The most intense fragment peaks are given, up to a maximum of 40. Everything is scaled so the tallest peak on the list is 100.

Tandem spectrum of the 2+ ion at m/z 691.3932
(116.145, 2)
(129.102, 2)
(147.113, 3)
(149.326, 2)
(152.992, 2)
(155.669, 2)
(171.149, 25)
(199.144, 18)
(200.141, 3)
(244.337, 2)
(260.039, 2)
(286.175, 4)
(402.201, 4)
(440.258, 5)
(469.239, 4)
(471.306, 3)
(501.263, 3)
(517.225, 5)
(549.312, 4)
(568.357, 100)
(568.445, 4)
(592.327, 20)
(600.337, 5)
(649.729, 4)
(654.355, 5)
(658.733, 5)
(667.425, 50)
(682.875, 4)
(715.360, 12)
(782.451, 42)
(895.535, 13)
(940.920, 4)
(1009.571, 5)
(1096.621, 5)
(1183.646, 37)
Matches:
* VVSSNIDVPPARK: 99%
Molecular formula: C60H104N18O19
Theoretical neutral mass: 1380.7725 Da
Matched intensity: 87%
Cleavages seen: 9 of 12
Taxon: Homo sapiens
Peaks accounted for: {"y1 +K": 147.113, "y4 +PAR": 471.306, "y5 +P": 568.357, "y6 +V": 667.425, "y7 +D": 782.451, "y8 +I": 895.535, "y9 +N": 1009.571, "y10 +S": 1096.621, "y11 +S": 1183.646, "y11²⁺": 592.327, "b2 +VV": 199.144, "b3 +S": 286.175, "b6 +SNI": 600.337, "b7 +D": 715.360, "y1-H2O": 129.102, "b5-H2O": 469.239, "a2": 171.149, "precursor-NH3²⁺": 682.875, "internal-SSNI": 402.201}

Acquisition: The sample derives from Homo sapiens. Protein digestion was performed with trypsin. Method used for fragmentation: HCD.